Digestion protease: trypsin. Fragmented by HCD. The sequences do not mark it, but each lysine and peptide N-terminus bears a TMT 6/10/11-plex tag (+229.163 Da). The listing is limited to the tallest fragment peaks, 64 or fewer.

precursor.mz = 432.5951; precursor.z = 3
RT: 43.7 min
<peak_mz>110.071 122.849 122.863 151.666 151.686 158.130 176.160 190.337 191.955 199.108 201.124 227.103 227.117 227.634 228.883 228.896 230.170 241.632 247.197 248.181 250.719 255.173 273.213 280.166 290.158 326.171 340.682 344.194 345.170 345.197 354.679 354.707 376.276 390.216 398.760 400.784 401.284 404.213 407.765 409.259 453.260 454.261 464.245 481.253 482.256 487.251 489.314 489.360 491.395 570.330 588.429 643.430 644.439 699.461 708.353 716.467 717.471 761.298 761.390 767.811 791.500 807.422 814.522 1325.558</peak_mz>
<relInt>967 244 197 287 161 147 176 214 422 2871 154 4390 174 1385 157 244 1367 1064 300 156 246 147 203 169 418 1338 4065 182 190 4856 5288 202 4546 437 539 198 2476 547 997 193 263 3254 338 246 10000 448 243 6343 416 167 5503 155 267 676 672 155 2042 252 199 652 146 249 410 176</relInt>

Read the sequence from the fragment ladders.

The precursor m/z of 432.5951 at charge 3+ translates to a neutral mass of 1294.763 Da.

We read the y series from the C-terminus, starting from water plus a proton (19.018):
y1 376.276: +357.258 = K(+229.16)
y2 489.360: +113.084 = L/I
y3 588.429: +99.069 = V
y4 717.471: +129.042 = E
y5 814.522: +97.051 = P
Last y ion to MH+: 481.25 = a gap that may be D + H, after taking off the terminal +229.16 (this step gives no order)

Start at 1.007 (a proton) and follow the b series from the N-terminus:
b1 345.197: +344.190 = D with the terminal +229.16
b2 482.256: +137.059 = H
b4 708.353: +226.097 = a gap that may be E + P (this step gives no order)
b5 807.422: +99.069 = V
Remaining mass between the last b ion and MH+ - H2O: 470.34 = a gap that may be K(+229.16) + L/I (this step gives no order)

Result: DHPEVLK, 1294.765 Da (calculated). The steps do not tell L from I, so the letters chosen there are not shown by the ladders.

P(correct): 99%
Ions assigned: 482.256 is b2; 489.360 is y2; 588.429 is y3; 354.679 is b4 2+; 345.197 is b1; 376.276 is y1; 227.103 is int(PE); 454.261 is a2; 199.108 is int(PE-CO); 717.471 is y4; 230.170 is intact tag; 326.171 is int(PEV); 241.632 is b2 2+; 407.765 is y5 2+; 110.071 is imm(H); 699.461 is y4-H2O; 708.353 is b4; 404.213 is b5 2+; 398.760 is y5-H2O 2+; 290.158 is b3 2+; 814.522 is y5; 464.245 is b2-H2O; 807.422 is b5